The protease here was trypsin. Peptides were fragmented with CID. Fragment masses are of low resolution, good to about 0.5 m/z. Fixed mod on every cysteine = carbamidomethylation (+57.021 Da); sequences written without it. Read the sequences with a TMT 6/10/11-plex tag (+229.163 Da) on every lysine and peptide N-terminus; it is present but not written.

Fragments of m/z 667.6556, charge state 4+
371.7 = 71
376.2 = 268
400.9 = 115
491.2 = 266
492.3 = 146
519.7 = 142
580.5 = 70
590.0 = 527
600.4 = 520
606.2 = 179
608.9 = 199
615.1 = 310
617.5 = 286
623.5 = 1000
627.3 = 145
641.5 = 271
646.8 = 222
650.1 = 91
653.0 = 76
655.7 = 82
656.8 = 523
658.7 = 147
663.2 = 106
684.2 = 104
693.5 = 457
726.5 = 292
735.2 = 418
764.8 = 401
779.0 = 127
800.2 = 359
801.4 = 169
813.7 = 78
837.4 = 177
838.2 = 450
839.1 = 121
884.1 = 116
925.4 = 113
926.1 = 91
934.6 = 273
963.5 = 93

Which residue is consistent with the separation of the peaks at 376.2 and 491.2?
The spacing of 115.0 matches aspartate (D), whose residue mass is 115.0.

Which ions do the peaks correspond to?
376.2 (y1 +K); 491.2 (y2 +D); 590.0 (y3 +V); 800.2 (y5 +PL); 735.2 (y9++); 963.5 (y13++); 371.7 (b4++); 600.4 (b8++); 779.0 (b9++ +K); 519.7 (b9+++); 884.1 (b11++ +PI); 934.6 (b12++ +T); 623.5 (b12+++); 693.5 (b14+++ +PL); 764.8 (b16+++ +VD); 837.4 (b5-H2O); 925.4 (b12-H2O++); 663.2 (precursor-H2O++++); 801.4 (y5 M+1)

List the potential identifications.
LRNELQTDKPITPLVDK
Match probability: 99%